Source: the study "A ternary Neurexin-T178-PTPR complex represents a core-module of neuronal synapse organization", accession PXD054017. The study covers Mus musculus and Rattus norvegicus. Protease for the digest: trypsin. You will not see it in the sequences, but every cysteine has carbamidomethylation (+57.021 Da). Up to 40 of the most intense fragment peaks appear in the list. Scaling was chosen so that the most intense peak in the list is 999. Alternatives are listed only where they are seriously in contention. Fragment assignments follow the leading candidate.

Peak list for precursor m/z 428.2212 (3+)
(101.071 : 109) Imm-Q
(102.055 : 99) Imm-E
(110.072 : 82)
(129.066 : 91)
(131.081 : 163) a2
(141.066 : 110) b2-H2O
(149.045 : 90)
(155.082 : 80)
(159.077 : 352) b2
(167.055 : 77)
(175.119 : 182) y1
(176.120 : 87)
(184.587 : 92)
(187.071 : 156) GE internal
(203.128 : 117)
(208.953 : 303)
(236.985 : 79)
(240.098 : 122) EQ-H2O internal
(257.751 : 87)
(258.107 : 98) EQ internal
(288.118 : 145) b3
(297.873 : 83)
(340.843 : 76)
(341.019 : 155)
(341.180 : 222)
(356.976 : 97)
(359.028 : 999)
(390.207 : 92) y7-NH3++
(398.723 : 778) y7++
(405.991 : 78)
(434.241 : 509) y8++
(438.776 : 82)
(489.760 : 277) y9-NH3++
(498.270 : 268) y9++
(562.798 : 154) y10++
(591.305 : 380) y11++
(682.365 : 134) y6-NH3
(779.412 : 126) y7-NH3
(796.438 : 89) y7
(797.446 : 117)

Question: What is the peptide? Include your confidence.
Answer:
1. TGEQAPSSPPRR: 0.99

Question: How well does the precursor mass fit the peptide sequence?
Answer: Theory gives m/z 428.2215; the error is then -0.6 ppm.

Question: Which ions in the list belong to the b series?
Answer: b2 and b3.

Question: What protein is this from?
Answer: Receptor-type tyrosine-protein phosphatase F (Ptprf, A2A8L5, Mus musculus), residues 408 to 419; it is shared, with other genes numbering 2.

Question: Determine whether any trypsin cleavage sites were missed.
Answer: Total missed: 1 (after R11).